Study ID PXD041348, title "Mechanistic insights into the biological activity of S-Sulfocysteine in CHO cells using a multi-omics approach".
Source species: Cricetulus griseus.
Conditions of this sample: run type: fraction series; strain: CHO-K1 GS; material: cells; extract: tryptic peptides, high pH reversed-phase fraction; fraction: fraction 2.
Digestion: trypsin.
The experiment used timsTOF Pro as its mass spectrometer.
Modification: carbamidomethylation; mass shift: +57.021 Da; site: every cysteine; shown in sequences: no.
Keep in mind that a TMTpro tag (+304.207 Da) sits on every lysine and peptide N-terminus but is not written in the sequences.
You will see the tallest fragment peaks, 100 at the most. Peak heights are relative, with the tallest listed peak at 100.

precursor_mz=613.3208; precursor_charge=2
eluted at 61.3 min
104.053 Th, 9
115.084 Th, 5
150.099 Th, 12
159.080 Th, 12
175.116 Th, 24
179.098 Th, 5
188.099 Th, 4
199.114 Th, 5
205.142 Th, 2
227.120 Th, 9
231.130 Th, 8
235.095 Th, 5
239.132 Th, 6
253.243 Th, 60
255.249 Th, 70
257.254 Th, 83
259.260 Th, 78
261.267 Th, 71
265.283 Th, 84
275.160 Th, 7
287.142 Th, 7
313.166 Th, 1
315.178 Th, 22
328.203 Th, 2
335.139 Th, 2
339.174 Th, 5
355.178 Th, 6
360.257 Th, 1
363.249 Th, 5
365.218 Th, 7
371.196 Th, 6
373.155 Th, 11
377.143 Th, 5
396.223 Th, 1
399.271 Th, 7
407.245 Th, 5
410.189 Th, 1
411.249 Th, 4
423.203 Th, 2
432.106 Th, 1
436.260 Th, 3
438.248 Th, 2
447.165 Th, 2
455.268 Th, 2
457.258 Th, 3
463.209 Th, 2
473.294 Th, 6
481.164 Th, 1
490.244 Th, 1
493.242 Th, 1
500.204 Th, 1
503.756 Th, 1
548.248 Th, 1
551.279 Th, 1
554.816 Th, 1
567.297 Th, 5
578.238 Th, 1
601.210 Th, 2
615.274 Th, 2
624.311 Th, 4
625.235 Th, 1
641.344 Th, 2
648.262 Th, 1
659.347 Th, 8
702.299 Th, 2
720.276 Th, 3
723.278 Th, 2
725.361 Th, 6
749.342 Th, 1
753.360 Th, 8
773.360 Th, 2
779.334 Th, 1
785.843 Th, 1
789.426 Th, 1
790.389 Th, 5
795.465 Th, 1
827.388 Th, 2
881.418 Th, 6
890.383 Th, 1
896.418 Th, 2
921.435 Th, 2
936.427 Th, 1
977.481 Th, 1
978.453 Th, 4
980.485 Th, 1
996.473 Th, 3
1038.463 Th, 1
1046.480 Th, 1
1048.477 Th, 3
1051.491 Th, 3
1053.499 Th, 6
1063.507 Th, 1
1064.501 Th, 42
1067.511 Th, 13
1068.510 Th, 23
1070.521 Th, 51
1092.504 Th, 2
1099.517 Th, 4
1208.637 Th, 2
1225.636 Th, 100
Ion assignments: imm M = 104.05, y1 = 175.12, b1 = 436.26, b2 = 567.30, b3 = 624.31, y6-H2O = 641.34, y6 = 659.35, a4 = 725.36, b4 = 753.36, y7-NH3 = 773.36, y7 = 790.39, b5 = 881.42, b6 = 980.49, precursor = 1225.64
First choice: MMGEQVAR
Probability correct: 0.90
Mods: only the fixed ones; Elemental formula: C44[13C]7H89N13[15N]2O15S2; Theoretical neutral mass: 1224.6280 Da; Error: -0.7 ppm; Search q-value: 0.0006; Precursor neutral mass: 1224.627 Da; Residues whose order the peaks leave open: none